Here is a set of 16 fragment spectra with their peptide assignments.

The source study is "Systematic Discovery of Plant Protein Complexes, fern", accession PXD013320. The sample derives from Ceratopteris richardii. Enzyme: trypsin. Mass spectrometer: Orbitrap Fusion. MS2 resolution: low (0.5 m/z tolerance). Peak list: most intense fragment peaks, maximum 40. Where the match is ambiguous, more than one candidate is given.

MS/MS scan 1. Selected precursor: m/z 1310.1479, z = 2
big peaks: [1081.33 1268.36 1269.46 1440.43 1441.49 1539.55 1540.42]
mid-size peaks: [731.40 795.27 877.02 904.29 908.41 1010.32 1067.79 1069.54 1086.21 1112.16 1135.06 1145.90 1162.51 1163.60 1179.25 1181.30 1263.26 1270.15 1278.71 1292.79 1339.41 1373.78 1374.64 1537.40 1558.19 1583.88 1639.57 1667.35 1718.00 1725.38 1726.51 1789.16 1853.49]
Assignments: {"795.27": "y(7)", "908.41": "y(8)", "1181.30": "y(11)", "1268.36": "y(12)", "1339.41": "y(13)", "1440.43": "y(14)", "1539.55": "y(15)", "1853.49": "y(18)", "1179.25": "b(10)", "877.02": "b(7)-NH3", "1263.26": "b(11)-NH3", "1441.49": "y(14) M+1", "1540.42": "y(15) M+1"}
Sequence: NLNNM(+15.99)YQSVVTASTATLFM(+15.99)GGIVR
Confidence: 0.90
Theoretical neutral mass: 2618.2833 Da | Backbone bonds with an ion: 8 of 23 | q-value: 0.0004 | Source protein: Tyrosinase copper-binding domain-containing protein (KP509_05G097300, A0A8T2UP64) | Residues: 237-260

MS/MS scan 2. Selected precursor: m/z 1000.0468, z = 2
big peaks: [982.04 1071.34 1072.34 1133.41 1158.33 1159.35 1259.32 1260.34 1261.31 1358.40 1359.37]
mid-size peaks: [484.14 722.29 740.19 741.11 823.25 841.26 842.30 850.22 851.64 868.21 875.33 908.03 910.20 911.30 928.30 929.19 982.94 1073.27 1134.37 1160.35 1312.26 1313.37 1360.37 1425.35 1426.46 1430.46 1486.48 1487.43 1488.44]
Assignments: {"875.33": "y(7)", "1071.34": "y(9)", "1158.33": "y(10)", "1259.32": "y(11)", "1358.40": "y(12)", "1486.48": "y(13)", "908.03": "y(16)(2+)", "740.19": "b(7)", "841.26": "b(8)", "928.30": "b(9)", "722.29": "b(7)-H2O", "823.25": "b(8)-H2O", "910.20": "b(9)-H2O", "842.30": "b(8) M+1", "929.19": "b(9) M+1", "1159.35": "y(10) M+1", "1260.34": "y(11) M+1", "1359.37": "y(12) M+1"}
Sequence: AILSQQVTSPVQWEATLK
Confidence: 0.90
Theoretical neutral mass: 1998.0786 Da | Backbone bonds with an ion: 7 of 17 | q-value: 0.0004 | Source protein: Malonyl-CoA:ACP transacylase (MAT) domain-containing protein (KP509_09G033400, A0A8T2U0B1) | Residues: 424-441

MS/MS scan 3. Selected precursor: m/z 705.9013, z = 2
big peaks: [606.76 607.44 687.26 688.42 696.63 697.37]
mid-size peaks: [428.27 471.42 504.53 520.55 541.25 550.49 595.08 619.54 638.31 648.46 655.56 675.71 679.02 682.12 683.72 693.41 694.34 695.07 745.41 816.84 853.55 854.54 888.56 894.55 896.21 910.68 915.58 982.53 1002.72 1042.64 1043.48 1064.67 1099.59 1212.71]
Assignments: {"1042.64": "y(10)", "1099.59": "y(11)", "550.49": "y(11)(2+)", "1212.71": "y(12)", "606.76": "y(12)(2+)", "894.55": "b(9)", "1064.67": "b(11)", "696.63": "precursor-H2O(2+)", "1043.48": "y(10) M+1"}
Sequence: VVLGPEGELGLTAR
Confidence: 0.90
Theoretical neutral mass: 1409.7878 Da | Backbone bonds with an ion: 5 of 13 | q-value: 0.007 | Source protein: glucose-6-phosphate 1-epimerase (KP509_04G054600, A0A8T2V0H3) | Residues: 150-163

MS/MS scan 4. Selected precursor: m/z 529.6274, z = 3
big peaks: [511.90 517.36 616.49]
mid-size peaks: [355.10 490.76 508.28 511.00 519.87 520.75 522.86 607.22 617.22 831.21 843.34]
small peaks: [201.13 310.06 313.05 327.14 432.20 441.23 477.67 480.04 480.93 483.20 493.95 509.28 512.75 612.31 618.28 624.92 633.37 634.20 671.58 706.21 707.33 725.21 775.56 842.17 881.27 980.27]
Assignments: {"508.28": "y(3)", "607.22": "y(4)", "706.21": "y(5)", "616.49": "y(10)(2+)", "881.27": "b(9)", "441.23": "b(9)(2+)", "980.27": "b(10)", "490.76": "b(10)(2+)", "633.37": "b(12)(2+)", "432.20": "b(9)-H2O(2+)", "327.14": "a(4)", "355.10": "b(4) or b(7)(2+)", "509.28": "y(3) M+1", "707.33": "y(5) M+1"}
Sequence: AGLIPQETAVVWFR
Confidence: 0.90
Theoretical neutral mass: 1585.8617 Da | Backbone bonds with an ion: 5 of 13 | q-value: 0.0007 | Source protein: Chlorophyll a-b binding protein, chloroplastic (KP509_18G011900, A0A8T2SPL5) | Residues: 138-151

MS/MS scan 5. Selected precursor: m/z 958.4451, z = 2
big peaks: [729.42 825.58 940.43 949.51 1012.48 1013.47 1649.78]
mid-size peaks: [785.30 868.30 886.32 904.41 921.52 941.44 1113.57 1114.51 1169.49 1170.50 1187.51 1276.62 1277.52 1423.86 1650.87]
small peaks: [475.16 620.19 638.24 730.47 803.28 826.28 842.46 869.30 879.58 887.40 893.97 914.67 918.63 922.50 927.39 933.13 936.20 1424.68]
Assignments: {"729.42": "y(6)", "1012.48": "y(9)", "1113.57": "y(10)", "1276.62": "y(11)", "1423.86": "y(12)", "1649.78": "y(14)", "825.58": "y(14)(2+)", "893.97": "y(15)(2+)", "803.28": "b(6)", "904.41": "b(7)", "1187.51": "b(10)", "475.16": "b(4)-H2O", "785.30": "b(6)-H2O", "886.32": "b(7)-H2O", "1169.49": "b(10)-H2O", "1170.50": "b(10)-NH3", "949.51": "precursor-H2O(2+)", "730.47": "y(6) M+1", "1013.47": "y(9) M+1", "1114.51": "y(10) M+1", "1277.52": "y(11) M+1", "1424.68": "y(12) M+1", "1650.87": "y(14) M+1"}
Sequence: EHPEFYTPGEPSLEQR
Confidence: 0.90
Theoretical neutral mass: 1914.8748 Da | Backbone bonds with an ion: 7 of 15 | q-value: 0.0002

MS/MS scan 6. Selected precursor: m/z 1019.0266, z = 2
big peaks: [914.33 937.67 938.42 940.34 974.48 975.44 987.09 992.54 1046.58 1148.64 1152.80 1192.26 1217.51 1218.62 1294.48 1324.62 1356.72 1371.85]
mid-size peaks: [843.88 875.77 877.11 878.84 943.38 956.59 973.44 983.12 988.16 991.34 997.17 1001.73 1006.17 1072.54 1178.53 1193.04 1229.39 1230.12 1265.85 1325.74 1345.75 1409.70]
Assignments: {"1046.58": "y(8)", "1217.51": "y(10)", "1345.75": "y(11)", "991.34": "b(9)", "973.44": "b(9)-H2O", "1218.62": "y(10) M+1"}
Sequence: TAQDYLQGNPLWLQYVK
Confidence: 0.90
Theoretical neutral mass: 2036.0367 Da | Backbone bonds with an ion: 3 of 16 | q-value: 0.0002 | Source protein: Small ribosomal subunit protein uS9c (KP509_15G045500, A0A8T2T6M5) | Residues: 121-137

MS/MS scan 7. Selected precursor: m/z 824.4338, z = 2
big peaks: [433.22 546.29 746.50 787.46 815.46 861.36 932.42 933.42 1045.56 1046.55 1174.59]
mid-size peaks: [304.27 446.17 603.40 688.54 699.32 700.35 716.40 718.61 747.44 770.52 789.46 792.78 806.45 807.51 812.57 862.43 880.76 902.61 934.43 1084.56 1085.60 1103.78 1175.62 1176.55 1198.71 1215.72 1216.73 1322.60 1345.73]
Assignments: {"304.27": "y(2)", "433.22": "y(3)", "546.29": "y(4)", "746.50": "y(6)", "861.36": "y(7)", "932.42": "y(8)", "1045.56": "y(9)", "1174.59": "y(10)", "718.61": "y(12)(2+)", "603.40": "b(5)", "716.40": "b(6)", "787.46": "b(7)", "902.61": "b(8)", "1215.72": "b(11)", "699.32": "b(6)-NH3", "1084.56": "b(10)-H2O", "1198.71": "b(11)-NH3", "815.46": "precursor-H2O(2+)", "747.44": "y(6) M+1", "862.43": "y(7) M+1", "933.42": "y(8) M+1", "1046.55": "y(9) M+1", "1175.62": "y(10) M+1"}
Sequence: VLNFEIADSILEER
Confidence: 0.99
Theoretical neutral mass: 1646.8516 Da | Backbone bonds with an ion: 9 of 13 | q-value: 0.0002 | Source protein: adenylate kinase (KP509_02G077600, A0A8T2VB30) | Residues: 143-156

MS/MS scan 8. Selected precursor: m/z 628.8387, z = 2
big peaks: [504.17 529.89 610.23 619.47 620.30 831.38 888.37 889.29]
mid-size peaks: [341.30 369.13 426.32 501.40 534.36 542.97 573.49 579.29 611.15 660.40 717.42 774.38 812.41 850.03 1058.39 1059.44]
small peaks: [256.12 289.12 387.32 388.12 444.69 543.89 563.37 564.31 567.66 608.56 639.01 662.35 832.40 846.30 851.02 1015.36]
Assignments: {"289.12": "y(2)", "388.12": "y(3)", "573.49": "y(5)", "660.40": "y(6)", "717.42": "y(7)", "774.38": "y(8)", "831.38": "y(9)", "888.37": "y(10)", "444.69": "y(10)(2+)", "501.40": "y(11)(2+)", "1058.39": "y(12)", "529.89": "y(12)(2+)", "256.12": "b(3)", "369.13": "b(4)", "426.32": "b(5)", "341.30": "a(4)", "579.29": "b(8)-H2O or y(13)(2+)", "619.47": "precursor-H2O(2+)", "832.40": "y(9) M+1", "889.29": "y(10) M+1", "1059.44": "y(12) M+1"}
Sequence: VVGIGGGGSNAVNR
Confidence: 0.98
Theoretical neutral mass: 1255.6633 Da | Backbone bonds with an ion: 10 of 13 | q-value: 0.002 | Source protein: Uncharacterized protein (KP509_32G068700, A0A8T2QUD8) | Residues: 142-155

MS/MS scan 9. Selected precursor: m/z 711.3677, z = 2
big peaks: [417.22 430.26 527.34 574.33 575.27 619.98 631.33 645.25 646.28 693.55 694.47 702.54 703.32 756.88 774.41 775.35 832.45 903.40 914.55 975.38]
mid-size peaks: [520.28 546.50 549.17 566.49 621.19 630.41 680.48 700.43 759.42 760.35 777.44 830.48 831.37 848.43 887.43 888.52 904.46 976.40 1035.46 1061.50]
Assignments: {"574.33": "y(6)", "645.25": "y(7)", "774.41": "y(8)", "887.43": "y(9)", "777.44": "b(8)", "848.43": "b(9)", "630.41": "b(7)-H2O", "759.42": "b(8)-H2O", "830.48": "b(9)-H2O", "702.54": "precursor-H2O(2+)"}
Sequence: ATGASFLEAPVSGSK
Confidence: 0.90
Theoretical neutral mass: 1420.7198 Da | Backbone bonds with an ion: 4 of 14 | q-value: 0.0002 | Source protein: Uncharacterized protein (KP509_04G048000, A0A8T2USG6) | Residues: 179-193

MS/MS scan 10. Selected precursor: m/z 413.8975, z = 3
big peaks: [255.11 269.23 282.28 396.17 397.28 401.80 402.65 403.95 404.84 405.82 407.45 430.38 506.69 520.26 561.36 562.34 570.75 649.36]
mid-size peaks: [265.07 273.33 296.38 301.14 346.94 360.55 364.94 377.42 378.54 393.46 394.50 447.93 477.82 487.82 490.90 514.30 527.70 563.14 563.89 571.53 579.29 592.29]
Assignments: {"407.45": "y(3)", "520.26": "y(4)", "649.36": "y(5)", "506.69": "y(8)(2+)", "570.75": "y(9)(2+)", "296.38": "b(5)(2+)"}
Sequence: VQHLIELMEK
Confidence: 0.99
Theoretical neutral mass: 1238.6693 Da | Backbone bonds with an ion: 5 of 9 | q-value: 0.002 | Source protein: Haloacid dehalogenase-like hydrolase domain-containing protein (KP509_13G097400, A0A8T2TNR3) | Residues: 318-327

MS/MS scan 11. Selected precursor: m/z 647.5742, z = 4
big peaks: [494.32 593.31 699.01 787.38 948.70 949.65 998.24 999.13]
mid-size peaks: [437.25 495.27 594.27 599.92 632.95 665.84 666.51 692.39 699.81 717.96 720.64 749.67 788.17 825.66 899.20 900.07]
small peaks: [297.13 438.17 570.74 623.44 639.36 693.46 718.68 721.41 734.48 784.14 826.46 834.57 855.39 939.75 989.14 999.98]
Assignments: {"437.25": "y(3)", "494.32": "y(4)", "593.31": "y(5)", "297.13": "y(5)(2+)", "692.39": "y(6)", "720.64": "y(20)(3+)", "749.67": "y(21)(3+)", "787.38": "y(22)(3+)", "825.66": "y(23)(3+)", "899.20": "b(17)(2+)", "599.92": "b(17)(3+)", "948.70": "b(18)(2+)", "632.95": "b(18)(3+)", "998.24": "b(19)(2+)", "665.84": "b(19)(3+)", "699.01": "b(20)(3+)", "717.96": "b(21)(3+)", "666.51": "b(7)-H2O", "989.14": "b(19)-H2O(2+)", "438.17": "y(3) M+1", "495.27": "y(4) M+1", "594.27": "y(5) M+1"}
Sequence: IDLSPGTLMHHDHDVGAVVVGFDR
Confidence: 0.90
Theoretical neutral mass: 2586.2649 Da | Backbone bonds with an ion: 9 of 23 | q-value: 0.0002 | Source protein: phosphoglycolate phosphatase (KP509_22G080300, A0A8T2S6Q7) | Residues: 195-218

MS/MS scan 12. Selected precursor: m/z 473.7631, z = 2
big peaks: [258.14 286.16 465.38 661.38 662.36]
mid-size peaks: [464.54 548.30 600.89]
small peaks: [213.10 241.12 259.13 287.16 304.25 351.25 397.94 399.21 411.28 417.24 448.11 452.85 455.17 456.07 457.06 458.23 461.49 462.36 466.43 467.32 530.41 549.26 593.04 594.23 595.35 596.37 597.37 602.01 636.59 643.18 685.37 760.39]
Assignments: {"304.25": "y(2)", "417.24": "y(3)", "548.30": "y(4)", "661.38": "y(5)", "760.39": "y(6)", "286.16": "b(2)", "399.21": "b(3)", "258.14": "a(2)", "464.54": "precursor-H2O(2+)", "549.26": "y(4) M+1", "662.36": "y(5) M+1"}
Sequence: WVLMIER
Confidence: 0.90
Close rivals: WVIMIER (0.05)
I/L variants: identical fragment masses.
Theoretical neutral mass: 945.5106 Da | Backbone bonds with an ion: 5 of 6 | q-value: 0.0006

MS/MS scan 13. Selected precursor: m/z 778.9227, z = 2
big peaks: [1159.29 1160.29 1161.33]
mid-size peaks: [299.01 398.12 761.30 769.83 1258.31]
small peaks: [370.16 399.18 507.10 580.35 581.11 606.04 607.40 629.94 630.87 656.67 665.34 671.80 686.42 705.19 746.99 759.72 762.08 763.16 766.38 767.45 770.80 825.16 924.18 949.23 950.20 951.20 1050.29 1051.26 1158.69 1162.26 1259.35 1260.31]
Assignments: {"507.10": "y(4)", "606.04": "y(5)", "705.19": "y(6)", "1159.29": "y(10)", "580.35": "y(10)(2+)", "1258.31": "y(11)", "629.94": "y(11)(2+)", "686.42": "y(12)(2+)", "299.01": "b(3)", "398.12": "b(4)", "1050.29": "b(10)", "769.83": "precursor-H2O(2+)", "399.18": "b(4) M+1", "1051.26": "b(10) M+1", "1160.29": "y(10) M+1", "1259.35": "y(11) M+1"}
Sequence: GQLVPDEIVVNM(+15.99)VK
Confidence: 0.90
Theoretical neutral mass: 1555.8280 Da | Backbone bonds with an ion: 6 of 13 | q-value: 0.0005 | Source protein: adenylate kinase (KP509_22G056000, A0A8T2S7E9) | Residues: 137-150

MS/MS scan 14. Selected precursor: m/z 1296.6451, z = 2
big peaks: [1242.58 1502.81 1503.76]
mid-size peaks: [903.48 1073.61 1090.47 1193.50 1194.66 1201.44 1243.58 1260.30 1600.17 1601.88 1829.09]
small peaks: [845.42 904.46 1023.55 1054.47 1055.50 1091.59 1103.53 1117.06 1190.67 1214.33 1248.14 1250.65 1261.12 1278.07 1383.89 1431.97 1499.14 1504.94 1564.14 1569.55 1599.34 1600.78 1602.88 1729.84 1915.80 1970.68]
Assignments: {"903.48": "y(8)", "1242.58": "y(11)", "1502.81": "y(13)", "1601.88": "y(14)", "1729.84": "y(15)", "1829.09": "y(16)", "1090.47": "b(11)", "845.42": "b(9)-H2O", "904.46": "y(8) M+1", "1091.59": "b(11) M+1", "1243.58": "y(11) M+1", "1503.76": "y(13) M+1", "1602.88": "y(14) M+1"}
Sequence: SSSSDNVSVQVPYPELPALPNTYK
Confidence: 0.90
Theoretical neutral mass: 2591.2755 Da | Backbone bonds with an ion: 6 of 23 | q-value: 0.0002 | Source protein: Histidine decarboxylase (KP509_17G003300, A0A8T2SSD4) | Residues: 60-83

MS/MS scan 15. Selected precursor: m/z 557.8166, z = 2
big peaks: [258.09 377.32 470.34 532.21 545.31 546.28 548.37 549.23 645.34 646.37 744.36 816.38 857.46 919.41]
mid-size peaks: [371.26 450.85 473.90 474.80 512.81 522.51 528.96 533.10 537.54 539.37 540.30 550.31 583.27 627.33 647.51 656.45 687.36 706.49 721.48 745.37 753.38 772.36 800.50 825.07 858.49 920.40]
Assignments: {"532.21": "y(4)", "645.34": "y(5)", "744.36": "y(6)", "857.46": "y(7)", "522.51": "y(8)(2+)", "258.09": "b(2)", "371.26": "b(3)", "470.34": "b(4)", "583.27": "b(5)", "627.33": "y(5)-H2O", "533.10": "y(4) M+1", "745.37": "y(6) M+1", "858.49": "y(7) M+1"}
Sequence: AWLVIEEVR
Confidence: 0.99
Theoretical neutral mass: 1113.6182 Da | Backbone bonds with an ion: 5 of 8 | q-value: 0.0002 | Source protein: Thioredoxin domain-containing protein (KP509_14G067600, A0A8T2TB02) | Residues: 188-196

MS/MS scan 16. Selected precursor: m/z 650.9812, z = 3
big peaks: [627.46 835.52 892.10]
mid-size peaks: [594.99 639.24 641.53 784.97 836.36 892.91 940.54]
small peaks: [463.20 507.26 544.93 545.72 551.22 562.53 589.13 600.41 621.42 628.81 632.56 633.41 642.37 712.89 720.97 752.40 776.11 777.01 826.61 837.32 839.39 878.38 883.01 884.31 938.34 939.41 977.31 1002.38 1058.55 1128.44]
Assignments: {"884.31": "y(7)", "507.26": "y(8)(2+)", "1128.44": "y(9)", "600.41": "y(10)(2+)", "720.97": "y(12)(2+)", "784.97": "y(13)(2+)", "835.52": "y(14)(2+)", "892.10": "y(15)(2+)", "594.99": "y(15)(3+)", "940.54": "y(16)(2+)", "627.46": "y(16)(3+)", "639.24": "b(6)", "752.40": "b(7)", "938.34": "b(9)", "621.42": "y(16)-H2O(3+) or b(6)-H2O"}
Sequence: APITQQLADESDEDYKK
Confidence: 0.99
Theoretical neutral mass: 1949.9218 Da | Backbone bonds with an ion: 10 of 16 | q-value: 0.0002 | Source protein: NAD-dependent epimerase/dehydratase domain-containing protein (KP509_11G048000, A0A8T2TU57) | Residues: 108-124